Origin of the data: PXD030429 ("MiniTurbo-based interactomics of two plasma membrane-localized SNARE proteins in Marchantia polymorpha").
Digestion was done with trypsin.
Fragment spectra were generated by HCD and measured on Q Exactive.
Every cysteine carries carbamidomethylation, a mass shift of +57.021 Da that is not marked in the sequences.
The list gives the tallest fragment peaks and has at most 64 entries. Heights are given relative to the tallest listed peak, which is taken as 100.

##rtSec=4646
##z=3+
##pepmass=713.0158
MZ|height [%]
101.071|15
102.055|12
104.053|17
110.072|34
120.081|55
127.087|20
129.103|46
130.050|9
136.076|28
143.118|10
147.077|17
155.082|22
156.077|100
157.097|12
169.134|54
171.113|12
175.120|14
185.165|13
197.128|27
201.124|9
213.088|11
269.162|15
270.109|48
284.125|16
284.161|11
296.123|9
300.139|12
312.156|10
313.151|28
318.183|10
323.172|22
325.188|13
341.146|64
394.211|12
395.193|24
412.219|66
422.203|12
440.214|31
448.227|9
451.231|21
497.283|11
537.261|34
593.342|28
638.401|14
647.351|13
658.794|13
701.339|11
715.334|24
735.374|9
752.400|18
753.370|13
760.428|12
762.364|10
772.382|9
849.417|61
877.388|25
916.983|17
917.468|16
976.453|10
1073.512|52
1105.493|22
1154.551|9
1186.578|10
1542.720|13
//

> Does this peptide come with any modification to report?
No, none.

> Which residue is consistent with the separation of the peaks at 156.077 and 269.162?
A gap of 113.085 fits leucine or isoleucine (L/I), residue mass 113.084.

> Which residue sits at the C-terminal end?
Histidine, symbol H.

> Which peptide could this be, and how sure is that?
GPDAVPMAMLATHHDPNLIH
How sure: firm

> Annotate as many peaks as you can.
156.077 = y1 | 412.219 = a5 | 341.146 = b4 | 849.417 = y15^2+ | 270.109 = b3 | 110.072 = immonium H | 440.214 = b5 | 593.342 = y5 | 313.151 = a4 | 715.334 = b14^2+ | 155.082 = b2 | 127.087 = a2 | 104.053 = immonium M | 284.125 = int. PDA | 269.162 = y2 | 325.188 = int. PNL | 300.139 = int. PMA | 422.203 = b5-H2O | 735.374 = y13^2+

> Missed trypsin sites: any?
None.

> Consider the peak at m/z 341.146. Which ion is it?
For m/z 341.146, the assignment is b4: the first 4 residues (GPDA), charge 1+.